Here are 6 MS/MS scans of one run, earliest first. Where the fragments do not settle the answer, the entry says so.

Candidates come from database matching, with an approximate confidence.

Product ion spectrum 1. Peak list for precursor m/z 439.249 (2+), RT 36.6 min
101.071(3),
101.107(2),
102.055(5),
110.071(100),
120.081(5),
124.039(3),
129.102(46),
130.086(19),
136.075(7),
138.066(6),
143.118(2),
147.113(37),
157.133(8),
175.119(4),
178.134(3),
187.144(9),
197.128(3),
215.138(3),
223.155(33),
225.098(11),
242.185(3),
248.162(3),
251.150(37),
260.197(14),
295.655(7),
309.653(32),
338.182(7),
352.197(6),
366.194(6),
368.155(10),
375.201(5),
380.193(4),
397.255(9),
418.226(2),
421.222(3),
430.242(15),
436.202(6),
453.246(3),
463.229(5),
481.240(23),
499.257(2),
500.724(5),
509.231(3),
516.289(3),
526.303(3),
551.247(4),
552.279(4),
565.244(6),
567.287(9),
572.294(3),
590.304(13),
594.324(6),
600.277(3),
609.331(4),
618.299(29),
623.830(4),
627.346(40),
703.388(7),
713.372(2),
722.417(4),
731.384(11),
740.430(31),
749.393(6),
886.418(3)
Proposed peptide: HLTEHLK
Match confidence: 99%
Other possibilities: n/a
Molecular formula: C39H64N12O11
Monoisotopic mass: 876.4818 Da
Measured neutral mass: 876.483 Da
Termini: one end was not made by the enzyme
Residues whose order the peaks leave open: none
Ions assigned:
101.071(3) <?>,
101.107(2) <Imm-K>,
102.055(5) <Imm-E>,
110.071(100) <Imm-H>,
120.081(5) <?>,
124.039(3) <?>,
129.102(46) <y(1)-H2O>,
130.086(19) <y(1)-NH3>,
136.075(7) <?>,
138.066(6) <?>,
143.118(2) <?>,
147.113(37) <y(1)>,
157.133(8) <?>,
175.119(4) <?>,
178.134(3) <?>,
187.144(9) <int(LT-CO)>,
197.128(3) <int(LT-H2O)>,
215.138(3) <int(LT)>,
223.155(33) <a(2)>,
225.098(11) <?>,
242.185(3) <y(2)-H2O>,
248.162(3) <?>,
251.150(37) <b(2)>,
260.197(14) <y(2)>,
295.655(7) <?>,
309.653(32) <b(5)++>,
338.182(7) <?>,
352.197(6) <b(3)>,
366.194(6) <b(6)++>,
368.155(10) <int(TEH)>,
375.201(5) <?>,
380.193(4) <int(EHL)>,
397.255(9) <y(3)>,
418.226(2) <?>,
421.222(3) <?>,
430.242(15) <parent-H2O++>,
436.202(6) <?>,
453.246(3) <a(4)>,
463.229(5) <b(4)-H2O>,
481.240(23) <b(4)>,
499.257(2) <?>,
500.724(5) <?>,
509.231(3) <?>,
516.289(3) <?>,
526.303(3) <y(4)>,
551.247(4) <?>,
552.279(4) <?>,
565.244(6) <?>,
567.287(9) <?>,
572.294(3) <?>,
590.304(13) <a(5)>,
594.324(6) <?>,
600.277(3) <?>,
609.331(4) <y(5)-H2O>,
618.299(29) <b(5)>,
623.830(4) <?>,
627.346(40) <y(5)>,
703.388(7) <a(6)>,
713.372(2) <b(6)-H2O>,
722.417(4) <y(6)-H2O>,
731.384(11) <b(6)>,
740.430(31) <y(6)>,
749.393(6) <?>,
886.418(3) <?>

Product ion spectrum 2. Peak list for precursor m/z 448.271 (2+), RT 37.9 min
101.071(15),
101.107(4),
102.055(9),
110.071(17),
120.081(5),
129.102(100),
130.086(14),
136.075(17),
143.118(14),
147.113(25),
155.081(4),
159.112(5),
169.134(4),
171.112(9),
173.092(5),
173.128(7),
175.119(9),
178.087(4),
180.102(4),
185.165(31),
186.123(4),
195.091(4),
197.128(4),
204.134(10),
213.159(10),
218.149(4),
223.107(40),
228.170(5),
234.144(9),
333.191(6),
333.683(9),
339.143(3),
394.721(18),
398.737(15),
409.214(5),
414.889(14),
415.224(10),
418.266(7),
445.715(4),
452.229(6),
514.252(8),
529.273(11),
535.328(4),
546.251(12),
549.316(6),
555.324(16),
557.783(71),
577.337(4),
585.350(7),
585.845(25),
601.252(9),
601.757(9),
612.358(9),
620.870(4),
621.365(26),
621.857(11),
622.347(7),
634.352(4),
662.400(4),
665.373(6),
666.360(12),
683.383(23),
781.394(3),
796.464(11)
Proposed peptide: VLQHAISK
Match confidence: 99%
Other possibilities: n/a
Molecular formula: C40H70N12O11
Monoisotopic mass: 894.5287 Da
Measured neutral mass: 894.527 Da
Termini: one end was not made by the enzyme
Residues whose order the peaks leave open: none
Ions assigned:
101.071(15) <Imm-Q>,
101.107(4) <Imm-K>,
102.055(9) <?>,
110.071(17) <Imm-H>,
120.081(5) <?>,
129.102(100) <y(1)-H2O>,
130.086(14) <y(1)-NH3>,
136.075(17) <?>,
143.118(14) <?>,
147.113(25) <y(1)>,
155.081(4) <?>,
159.112(5) <?>,
169.134(4) <?>,
171.112(9) <?>,
173.092(5) <?>,
173.128(7) <?>,
175.119(9) <?>,
178.087(4) <?>,
180.102(4) <?>,
185.165(31) <a(2)>,
186.123(4) <?>,
195.091(4) <?>,
197.128(4) <?>,
204.134(10) <?>,
213.159(10) <b(2)>,
218.149(4) <?>,
223.107(40) <?>,
228.170(5) <?>,
234.144(9) <y(2)>,
333.191(6) <y(6)-H2O++>,
333.683(9) <y(6)-NH3++>,
339.143(3) <?>,
394.721(18) <?>,
398.737(15) <y(7)++>,
409.214(5) <?>,
414.889(14) <?>,
415.224(10) <?>,
418.266(7) <y(4)>,
445.715(4) <?>,
452.229(6) <?>,
514.252(8) <?>,
529.273(11) <?>,
535.328(4) <?>,
546.251(12) <?>,
549.316(6) <b(5)>,
555.324(16) <y(5)>,
557.783(71) <?>,
577.337(4) <?>,
585.350(7) <?>,
585.845(25) <?>,
601.252(9) <?>,
601.757(9) <?>,
612.358(9) <?>,
620.870(4) <?>,
621.365(26) <?>,
621.857(11) <?>,
622.347(7) <?>,
634.352(4) <?>,
662.400(4) <b(6)>,
665.373(6) <y(6)-H2O>,
666.360(12) <y(6)-NH3>,
683.383(23) <y(6)>,
781.394(3) <?>,
796.464(11) <y(7)>

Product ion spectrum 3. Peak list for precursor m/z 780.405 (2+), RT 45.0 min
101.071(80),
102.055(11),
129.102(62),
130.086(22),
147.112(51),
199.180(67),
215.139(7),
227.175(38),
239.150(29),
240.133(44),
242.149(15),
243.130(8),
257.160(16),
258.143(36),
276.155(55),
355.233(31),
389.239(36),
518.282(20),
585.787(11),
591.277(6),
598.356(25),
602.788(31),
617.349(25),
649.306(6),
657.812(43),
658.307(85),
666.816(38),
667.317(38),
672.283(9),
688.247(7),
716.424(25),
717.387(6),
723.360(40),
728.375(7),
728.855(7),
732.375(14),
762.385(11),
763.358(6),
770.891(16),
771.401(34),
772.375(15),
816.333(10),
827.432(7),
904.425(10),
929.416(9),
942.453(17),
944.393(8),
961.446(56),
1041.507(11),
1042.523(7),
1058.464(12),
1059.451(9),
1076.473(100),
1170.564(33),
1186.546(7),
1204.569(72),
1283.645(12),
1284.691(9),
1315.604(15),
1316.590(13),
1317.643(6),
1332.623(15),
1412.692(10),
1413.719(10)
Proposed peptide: LLQKDGGDDVEIEK at M+1
Match confidence: 99%
Other possibilities: n/a
Molecular formula: C66H111N17O26
Monoisotopic mass: 1557.7886 Da
Measured neutral mass: 1558.795 Da (M+1 peak)
Residues whose order the peaks leave open: G7-D8
Ions assigned:
101.071(80) <Imm-Q>,
102.055(11) <Imm-E>,
129.102(62) <y(1)-H2O>,
130.086(22) <y(1)-NH3>,
147.112(51) <y(1)>,
199.180(67) <a(2)>,
215.139(7) <?>,
227.175(38) <b(2)>,
239.150(29) <?>,
240.133(44) <?>,
242.149(15) <int(LQ)>,
243.130(8) <?>,
257.160(16) <int(QK)>,
258.143(36) <y(2)-H2O>,
276.155(55) <y(2)>,
355.233(31) <b(3)>,
389.239(36) <y(3)>,
518.282(20) <y(4)>,
585.787(11) <b(11)++>,
591.277(6) <?>,
598.356(25) <b(5)>,
602.788(31) <y(11)++>,
617.349(25) <y(5)>,
649.306(6) <?>,
657.812(43) <y(12)-H2O++>,
658.307(85) <y(12)-NH3++>,
666.816(38) <y(12)++>,
667.317(38) <y(12)++ isotope>,
672.283(9) <?>,
688.247(7) <?>,
716.424(25) <?>,
717.387(6) <?>,
723.360(40) <y(13)++>,
728.375(7) <?>,
728.855(7) <?>,
732.375(14) <y(6)>,
762.385(11) <?>,
763.358(6) <?>,
770.891(16) <parent-H2O++>,
771.401(34) <?>,
772.375(15) <?>,
816.333(10) <?>,
827.432(7) <b(8)>,
904.425(10) <y(8)>,
929.416(9) <?>,
942.453(17) <b(9)>,
944.393(8) <?>,
961.446(56) <y(9)>,
1041.507(11) <?>,
1042.523(7) <?>,
1058.464(12) <y(10)-H2O>,
1059.451(9) <y(10)-NH3>,
1076.473(100) <y(10)>,
1170.564(33) <b(11)>,
1186.546(7) <y(11)-H2O>,
1204.569(72) <y(11)>,
1283.645(12) <b(12)>,
1284.691(9) <?>,
1315.604(15) <y(12)-NH3>,
1316.590(13) <?>,
1317.643(6) <?>,
1332.623(15) <y(12)>,
1412.692(10) <b(13)>,
1413.719(10) <?>

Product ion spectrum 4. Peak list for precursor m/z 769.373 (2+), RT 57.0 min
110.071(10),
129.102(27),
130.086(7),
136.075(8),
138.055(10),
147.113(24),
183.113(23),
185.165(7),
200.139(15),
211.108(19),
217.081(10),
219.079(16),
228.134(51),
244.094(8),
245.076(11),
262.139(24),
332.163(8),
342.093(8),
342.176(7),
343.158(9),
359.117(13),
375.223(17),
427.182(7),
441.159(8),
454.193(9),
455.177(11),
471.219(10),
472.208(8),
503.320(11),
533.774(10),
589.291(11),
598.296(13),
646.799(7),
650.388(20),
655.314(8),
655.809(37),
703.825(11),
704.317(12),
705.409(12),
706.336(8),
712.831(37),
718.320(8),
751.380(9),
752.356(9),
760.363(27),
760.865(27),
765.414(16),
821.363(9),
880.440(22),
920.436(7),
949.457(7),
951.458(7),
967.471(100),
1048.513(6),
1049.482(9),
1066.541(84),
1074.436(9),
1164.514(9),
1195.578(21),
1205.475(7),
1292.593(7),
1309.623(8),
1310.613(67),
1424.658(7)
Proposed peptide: LNN[+0.9840]EVSDDFKLDK
Match confidence: 99%
Other possibilities: n/a
Molecular formula: C66H104N16O26
Monoisotopic mass: 1536.7308 Da
Measured neutral mass: 1536.731 Da
Residues whose order the peaks leave open: none
Ions assigned:
110.071(10) <?>,
129.102(27) <y(1)-H2O>,
130.086(7) <y(1)-NH3>,
136.075(8) <?>,
138.055(10) <?>,
147.113(24) <y(1)>,
183.113(23) <?>,
185.165(7) <?>,
200.139(15) <a(2)>,
211.108(19) <b(2)-NH3>,
217.081(10) <int(N[+0.9840]E-CO)>,
219.079(16) <?>,
228.134(51) <b(2)>,
244.094(8) <?>,
245.076(11) <int(N[+0.9840]E)>,
262.139(24) <y(2)>,
332.163(8) <?>,
342.093(8) <?>,
342.176(7) <?>,
343.158(9) <b(3)>,
359.117(13) <int(NN[+0.9840]E)>,
375.223(17) <y(3)>,
427.182(7) <?>,
441.159(8) <?>,
454.193(9) <b(4)-H2O>,
455.177(11) <b(4)-NH3>,
471.219(10) <?>,
472.208(8) <b(4)>,
503.320(11) <y(4)>,
533.774(10) <y(9)++>,
589.291(11) <y(10)-H2O++>,
598.296(13) <y(10)++>,
646.799(7) <y(11)-H2O++>,
650.388(20) <y(5)>,
655.314(8) <?>,
655.809(37) <y(11)++>,
703.825(11) <y(12)-H2O++>,
704.317(12) <y(12)-NH3++>,
705.409(12) <?>,
706.336(8) <?>,
712.831(37) <y(12)++>,
718.320(8) <?>,
751.380(9) <?>,
752.356(9) <?>,
760.363(27) <parent-H2O++>,
760.865(27) <parent-NH3++>,
765.414(16) <y(6)>,
821.363(9) <?>,
880.440(22) <y(7)>,
920.436(7) <?>,
949.457(7) <y(8)-H2O>,
951.458(7) <?>,
967.471(100) <y(8)>,
1048.513(6) <?>,
1049.482(9) <?>,
1066.541(84) <y(9)>,
1074.436(9) <?>,
1164.514(9) <?>,
1195.578(21) <y(10)>,
1205.475(7) <?>,
1292.593(7) <y(11)-H2O>,
1309.623(8) <?>,
1310.613(67) <y(11)>,
1424.658(7) <y(12)>

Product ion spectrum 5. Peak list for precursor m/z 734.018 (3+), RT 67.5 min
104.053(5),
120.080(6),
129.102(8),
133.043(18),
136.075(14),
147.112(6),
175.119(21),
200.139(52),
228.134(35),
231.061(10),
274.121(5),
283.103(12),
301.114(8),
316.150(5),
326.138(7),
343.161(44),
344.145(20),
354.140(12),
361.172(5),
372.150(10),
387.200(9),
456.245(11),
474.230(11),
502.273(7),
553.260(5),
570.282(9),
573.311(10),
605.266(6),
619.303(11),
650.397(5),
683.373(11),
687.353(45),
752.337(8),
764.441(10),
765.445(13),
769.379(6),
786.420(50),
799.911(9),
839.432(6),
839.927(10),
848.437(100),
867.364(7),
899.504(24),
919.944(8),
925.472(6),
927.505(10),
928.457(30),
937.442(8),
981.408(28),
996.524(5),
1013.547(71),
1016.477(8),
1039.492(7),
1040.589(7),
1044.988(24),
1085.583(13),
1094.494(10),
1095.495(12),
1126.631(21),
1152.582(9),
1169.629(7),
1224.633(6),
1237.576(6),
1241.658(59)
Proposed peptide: DDIC[+57.0215]PGEDKELYNTVFKR at M+1
Match confidence: 99%
Other possibilities: n/a
Molecular formula: C95H147N25O33S
Monoisotopic mass: 2198.0314 Da
Measured neutral mass: 2199.032 Da (M+1 peak)
Residues whose order the peaks leave open: G6-K9, T14-K17
Ions assigned:
104.053(5) <?>,
120.080(6) <Imm-F>,
129.102(8) <?>,
133.043(18) <Imm-C(cam)>,
136.075(14) <Imm-Y>,
147.112(6) <?>,
175.119(21) <y(1)>,
200.139(52) <?>,
228.134(35) <?>,
231.061(10) <b(2)>,
274.121(5) <?>,
283.103(12) <?>,
301.114(8) <?>,
316.150(5) <a(3)>,
326.138(7) <b(3)-H2O>,
343.161(44) <?>,
344.145(20) <b(3)>,
354.140(12) <?>,
361.172(5) <?>,
372.150(10) <?>,
387.200(9) <?>,
456.245(11) <?>,
474.230(11) <?>,
502.273(7) <?>,
553.260(5) <?>,
570.282(9) <?>,
573.311(10) <?>,
605.266(6) <?>,
619.303(11) <y(15)+++>,
650.397(5) <y(5)>,
683.373(11) <?>,
687.353(45) <?>,
752.337(8) <?>,
764.441(10) <y(6)>,
765.445(13) <y(6) isotope>,
769.379(6) <?>,
786.420(50) <?>,
799.911(9) <y(13)++>,
839.432(6) <y(14)-H2O++>,
839.927(10) <y(14)-NH3++>,
848.437(100) <y(14)++>,
867.364(7) <?>,
899.504(24) <?>,
919.944(8) <y(15)-NH3++>,
925.472(6) <?>,
927.505(10) <y(7)>,
928.457(30) <y(15)++>,
937.442(8) <?>,
981.408(28) <?>,
996.524(5) <?>,
1013.547(71) <?>,
1016.477(8) <?>,
1039.492(7) <?>,
1040.589(7) <y(8)>,
1044.988(24) <?>,
1085.583(13) <?>,
1094.494(10) <?>,
1095.495(12) <?>,
1126.631(21) <?>,
1152.582(9) <?>,
1169.629(7) <y(9)>,
1224.633(6) <?>,
1237.576(6) <?>,
1241.658(59) <?>

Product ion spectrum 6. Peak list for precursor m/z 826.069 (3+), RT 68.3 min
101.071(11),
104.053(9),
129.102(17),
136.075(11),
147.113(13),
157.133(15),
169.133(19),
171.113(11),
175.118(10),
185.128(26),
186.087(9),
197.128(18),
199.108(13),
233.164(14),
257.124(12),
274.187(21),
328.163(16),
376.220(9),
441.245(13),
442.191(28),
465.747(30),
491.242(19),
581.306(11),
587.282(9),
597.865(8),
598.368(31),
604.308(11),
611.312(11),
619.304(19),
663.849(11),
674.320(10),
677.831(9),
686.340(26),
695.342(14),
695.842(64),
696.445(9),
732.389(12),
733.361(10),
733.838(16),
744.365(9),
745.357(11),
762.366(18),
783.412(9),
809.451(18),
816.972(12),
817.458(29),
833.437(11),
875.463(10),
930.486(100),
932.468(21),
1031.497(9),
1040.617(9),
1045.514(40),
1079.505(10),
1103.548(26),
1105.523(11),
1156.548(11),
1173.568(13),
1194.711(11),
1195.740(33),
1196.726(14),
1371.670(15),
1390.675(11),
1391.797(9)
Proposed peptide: IAANAYSAINDPTQDPTLQDTQK at M+1
Match confidence: 65%
Other possibilities: IAANAYSAIN[+0.9840]DPTQDPTLQDTQK 35%
Deamidation and a 13C precursor both add about 1 Da.
Measured neutral mass: 2475.185 Da (M+1 peak)
Ions assigned, taking the likeliest candidate:
101.071(11) <Imm-Q>,
104.053(9) <?>,
129.102(17) <y(1)-H2O>,
136.075(11) <Imm-Y>,
147.113(13) <y(1)>,
157.133(15) <a(2)>,
169.133(19) <?>,
171.113(11) <int(PT-CO)>,
175.118(10) <?>,
185.128(26) <b(2)>,
186.087(9) <int(AN)>,
197.128(18) <?>,
199.108(13) <int(PT)>,
233.164(14) <?>,
257.124(12) <int(AAN)>,
274.187(21) <?>,
328.163(16) <int(AANA)>,
376.220(9) <y(3)>,
441.245(13) <b(5)>,
442.191(28) <int(DPTQ)>,
465.747(30) <y(8)++>,
491.242(19) <y(4)>,
581.306(11) <?>,
587.282(9) <?>,
597.865(8) <?>,
598.368(31) <?>,
604.308(11) <b(6)>,
611.312(11) <?>,
619.304(19) <y(5)>,
663.849(11) <?>,
674.320(10) <b(7)-NH3>,
677.831(9) <y(12)-NH3++>,
686.340(26) <y(12)++>,
695.342(14) <?>,
695.842(64) <?>,
696.445(9) <?>,
732.389(12) <y(6)>,
733.361(10) <?>,
733.838(16) <?>,
744.365(9) <b(8)-H2O>,
745.357(11) <b(8)-NH3>,
762.366(18) <?>,
783.412(9) <?>,
809.451(18) <?>,
816.972(12) <?>,
817.458(29) <?>,
833.437(11) <y(7)>,
875.463(10) <b(9)>,
930.486(100) <y(8)>,
932.468(21) <?>,
1031.497(9) <?>,
1040.617(9) <?>,
1045.514(40) <y(9)>,
1079.505(10) <?>,
1103.548(26) <?>,
1105.523(11) <?>,
1156.548(11) <y(10)-NH3>,
1173.568(13) <y(10)>,
1194.711(11) <?>,
1195.740(33) <?>,
1196.726(14) <?>,
1371.670(15) <y(12)>,
1390.675(11) <?>,
1391.797(9) <?>

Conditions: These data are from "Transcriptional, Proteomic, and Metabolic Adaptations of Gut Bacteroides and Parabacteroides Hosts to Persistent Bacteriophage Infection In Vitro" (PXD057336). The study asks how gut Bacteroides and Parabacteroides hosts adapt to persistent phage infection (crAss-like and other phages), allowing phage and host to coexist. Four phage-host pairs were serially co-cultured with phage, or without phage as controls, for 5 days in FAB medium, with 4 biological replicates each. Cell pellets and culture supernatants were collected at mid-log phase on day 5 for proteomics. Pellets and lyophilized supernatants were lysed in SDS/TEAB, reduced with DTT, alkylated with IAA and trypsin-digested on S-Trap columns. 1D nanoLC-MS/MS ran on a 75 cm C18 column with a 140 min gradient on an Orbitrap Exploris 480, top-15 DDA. Enzyme used for proteolysis: trypsin. Spectra were recorded on Orbitrap Exploris 480 using HCD fragmentation.